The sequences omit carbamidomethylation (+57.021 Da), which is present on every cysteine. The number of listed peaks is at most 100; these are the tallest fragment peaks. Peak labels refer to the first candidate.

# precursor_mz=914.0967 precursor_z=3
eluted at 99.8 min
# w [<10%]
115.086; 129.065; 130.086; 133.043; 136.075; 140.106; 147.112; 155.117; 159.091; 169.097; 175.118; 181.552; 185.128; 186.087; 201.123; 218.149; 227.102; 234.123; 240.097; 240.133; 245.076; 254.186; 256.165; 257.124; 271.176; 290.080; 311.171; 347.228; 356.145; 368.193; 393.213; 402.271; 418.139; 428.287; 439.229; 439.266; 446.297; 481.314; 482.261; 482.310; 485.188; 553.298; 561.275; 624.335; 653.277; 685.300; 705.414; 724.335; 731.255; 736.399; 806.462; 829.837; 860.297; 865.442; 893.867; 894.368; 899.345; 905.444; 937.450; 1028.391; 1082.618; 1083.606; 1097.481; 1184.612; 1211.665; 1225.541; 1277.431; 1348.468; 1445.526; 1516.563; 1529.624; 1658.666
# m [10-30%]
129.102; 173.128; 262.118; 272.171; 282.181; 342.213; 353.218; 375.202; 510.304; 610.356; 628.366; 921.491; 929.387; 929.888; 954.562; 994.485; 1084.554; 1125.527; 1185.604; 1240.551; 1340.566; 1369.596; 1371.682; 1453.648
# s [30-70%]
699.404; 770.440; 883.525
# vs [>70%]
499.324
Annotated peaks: [(129.102, "y1-H2O"), (130.086, "y1-NH3"), (133.043, "imm. C(cam)"), (147.112, "y1"), (169.097, "AP internal"), (185.128, "AL internal"), (201.123, "y2-NH3"), (218.149, "y2"), (227.102, "PE internal"), (240.133, "AAP internal"), (245.076, "DE internal"), (254.186, "PK[Propionyl]-CO internal"), (256.165, "K[Propionyl]A internal"), (271.176, "b3"), (282.181, "PK[Propionyl] internal"), (290.080, "EC internal"), (311.171, "AAAP internal"), (342.213, "b4"), (353.218, "PK[Propionyl]A internal"), (356.145, "PEE internal"), (402.271, "y3"), (418.139, "CEQ internal"), (439.266, "b5"), (481.314, "y4-H2O"), (482.261, "AEPK[Propionyl] internal"), (482.310, "a6"), (485.188, "PEEE internal"), (499.324, "y4"), (510.304, "b6"), (610.356, "y5-H2O"), (628.366, "y5"), (653.277, "PAPEEE internal"), (685.300, "b13 2+"), (699.404, "y6"), (731.255, "PEEEMD internal"), (736.399, "b8"), (770.440, "y7"), (829.837, "b15 2+"), (865.442, "b9"), (883.525, "y8"), (893.867, "b16 2+"), (894.368, "b16 2+ isotope"), (929.387, "b17 2+"), (929.888, "b17 2+ isotope"), (954.562, "y9"), (994.485, "b10"), (1082.618, "y10"), (1125.527, "b11"), (1211.665, "y11"), (1240.551, "b12"), (1369.596, "b13"), (1371.682, "y12"), (1529.624, "b14"), (1658.666, "b15")]
ID: KAAAPAPEEEMDECEQALAAEPK[Propionyl]AK
Probability correct: 90%
PTMs: propionylation on K23
Chemical formula: C115H186N30O43S2
Error: -1.8 ppm
Explained intensity: 69%
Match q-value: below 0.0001
Protein match: Elongation factor 1-gamma (EEF1G, P26641)
Residues: 253-277

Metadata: Species in the dataset: Escherichia coli and Homo sapiens. Sample conditions: strain: A549; material: cells; treatment: no fixation; dose: 1 mM labeling reagent; time: 30 min labeling; medium: Ham's F-12K with 10% FBS. Digestion protease: trypsin. The fragmentation method was HCD, and the measurements were made on Orbitrap Eclipse.